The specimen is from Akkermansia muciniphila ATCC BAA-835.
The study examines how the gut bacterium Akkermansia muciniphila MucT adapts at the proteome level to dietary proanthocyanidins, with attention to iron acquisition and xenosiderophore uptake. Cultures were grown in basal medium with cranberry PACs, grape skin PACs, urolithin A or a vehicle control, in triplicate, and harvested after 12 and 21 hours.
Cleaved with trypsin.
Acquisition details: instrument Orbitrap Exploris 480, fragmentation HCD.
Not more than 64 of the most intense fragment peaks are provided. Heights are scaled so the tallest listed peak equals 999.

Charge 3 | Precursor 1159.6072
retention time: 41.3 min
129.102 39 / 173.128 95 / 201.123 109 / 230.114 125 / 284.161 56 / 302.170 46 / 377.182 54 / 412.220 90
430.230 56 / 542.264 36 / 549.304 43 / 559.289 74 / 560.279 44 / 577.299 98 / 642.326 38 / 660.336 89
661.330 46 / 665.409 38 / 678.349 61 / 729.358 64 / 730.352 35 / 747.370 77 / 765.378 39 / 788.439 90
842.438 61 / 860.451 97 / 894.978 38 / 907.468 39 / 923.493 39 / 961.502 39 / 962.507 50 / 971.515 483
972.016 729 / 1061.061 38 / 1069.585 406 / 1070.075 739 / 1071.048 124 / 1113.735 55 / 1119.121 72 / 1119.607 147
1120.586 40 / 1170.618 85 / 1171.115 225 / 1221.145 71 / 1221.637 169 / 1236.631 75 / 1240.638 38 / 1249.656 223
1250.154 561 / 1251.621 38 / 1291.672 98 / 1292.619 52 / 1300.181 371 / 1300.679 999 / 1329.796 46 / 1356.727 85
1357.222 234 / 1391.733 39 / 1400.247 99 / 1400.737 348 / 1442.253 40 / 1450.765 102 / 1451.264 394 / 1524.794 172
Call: SLTQFTSITGTCVPVPGPDMDTDRIIPARFLK (very strong, 99%)
Modified residues: none | Elemental formula: C154H250N40O47S2 | Precursor error: +4.4 ppm | Explained intensity: 72% | Protein: 3-isopropylmalate dehydratase (Amuc_0667, B2UPW9) | Position in protein: 2-33 | Precursor neutral mass: 3475.800 Da | Residues the ladder does not order: S1-L2, P14-V15, P16-D19, M20-D21, T22-D23, R24-K32
What each peak is:
129.102 39 y1-H2O / 173.128 95 a2 / 201.123 109 b2 / 230.114 125 ? / 284.161 56 b3-H2O / 302.170 46 b3 / 377.182 54 internal TQF / 412.220 90 b4-H2O
430.230 56 b4 / 542.264 36 ? / 549.304 43 a5 / 559.289 74 b5-H2O / 560.279 44 b5-NH3 / 577.299 98 b5 / 642.326 38 ? / 660.336 89 b6-H2O
661.330 46 b6-NH3 / 665.409 38 y11^2+ / 678.349 61 b6 / 729.358 64 ? / 730.352 35 ? / 747.370 77 b7-H2O / 765.378 39 b7 / 788.439 90 y13^2+
842.438 61 ? / 860.451 97 b8-H2O / 894.978 38 ? / 907.468 39 ? / 923.493 39 ? / 961.502 39 b9-H2O / 962.507 50 y17-H2O^2+ / 971.515 483 y17^2+
972.016 729 y17^2+ isotope / 1061.061 38 y19-NH3^2+ / 1069.585 406 y19^2+ / 1070.075 739 ? / 1071.048 124 ? / 1113.735 55 y9 / 1119.121 72 y20^2+ / 1119.607 147 ?
1120.586 40 ? / 1170.618 85 y21^2+ / 1171.115 225 y21^2+ isotope / 1221.145 71 y22^2+ / 1221.637 169 y22^2+ isotope / 1236.631 75 ? / 1240.638 38 y23-H2O^2+ / 1249.656 223 y23^2+
1250.154 561 y23^2+ isotope / 1251.621 38 ? / 1291.672 98 y24-NH3^2+ / 1292.619 52 ? / 1300.181 371 y24^2+ / 1300.679 999 y24^2+ isotope / 1329.796 46 y11 / 1356.727 85 y25^2+
1357.222 234 y25^2+ isotope / 1391.733 39 y26-NH3^2+ / 1400.247 99 y26^2+ / 1400.737 348 ? / 1442.253 40 y27-NH3^2+ / 1450.765 102 y27^2+ / 1451.264 394 ? / 1524.794 172 ?